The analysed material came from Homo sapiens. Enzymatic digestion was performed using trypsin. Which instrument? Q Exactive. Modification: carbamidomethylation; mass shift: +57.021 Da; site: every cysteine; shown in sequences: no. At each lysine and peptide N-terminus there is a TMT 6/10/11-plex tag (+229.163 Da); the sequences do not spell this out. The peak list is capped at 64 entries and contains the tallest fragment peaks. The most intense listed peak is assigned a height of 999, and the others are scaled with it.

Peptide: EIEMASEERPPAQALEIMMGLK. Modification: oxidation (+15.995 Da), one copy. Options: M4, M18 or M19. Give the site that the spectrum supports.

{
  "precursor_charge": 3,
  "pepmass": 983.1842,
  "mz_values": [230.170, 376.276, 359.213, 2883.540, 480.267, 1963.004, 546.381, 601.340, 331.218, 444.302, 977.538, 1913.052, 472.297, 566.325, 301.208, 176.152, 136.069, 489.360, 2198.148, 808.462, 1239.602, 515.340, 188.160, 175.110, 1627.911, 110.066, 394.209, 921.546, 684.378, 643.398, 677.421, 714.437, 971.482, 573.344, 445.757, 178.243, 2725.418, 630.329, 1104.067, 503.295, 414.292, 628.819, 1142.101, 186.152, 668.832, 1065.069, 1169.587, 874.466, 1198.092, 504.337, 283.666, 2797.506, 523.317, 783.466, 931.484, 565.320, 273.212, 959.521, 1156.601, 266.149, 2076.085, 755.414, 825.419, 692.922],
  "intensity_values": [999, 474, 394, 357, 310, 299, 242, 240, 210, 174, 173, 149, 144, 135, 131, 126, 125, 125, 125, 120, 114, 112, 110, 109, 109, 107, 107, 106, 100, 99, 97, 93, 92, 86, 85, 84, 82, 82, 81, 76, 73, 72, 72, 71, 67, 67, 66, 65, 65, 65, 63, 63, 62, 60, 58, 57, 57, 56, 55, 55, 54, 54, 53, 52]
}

With the modification on M4 there is a fit to y5+ at 808.462, y13+ at 1627.911 and y15+ at 1913.052; with it on M18 there is not. y5+ at 808.462, y13+ at 1627.911 and y15+ at 1913.052 can be matched with the modification on M4, but not with it on M19. Modified at M4: EIEM[Oxidation]ASEERPPAQALEIMMGLK.

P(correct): 99%
Matched peaks:
mz,ion
376.276,y1+
489.360,y2+
546.381,y3+
677.421,y4+
808.462,y5+
921.546,y6+
1627.911,y13+
1913.052,y15+
1065.069,y17++
359.213,b1+
472.297,b2+
601.340,b3+
684.378,b4-CH4SO+
755.414,b5-CH4SO+
971.482,b7-CH4SO+
1963.004,b16-CH4SO+
2076.085,b17-CH4SO+
331.218,a1+
444.302,a2+
573.344,a3+
266.149,PPA internal
394.209,PPAQ internal
230.170,cleaved tag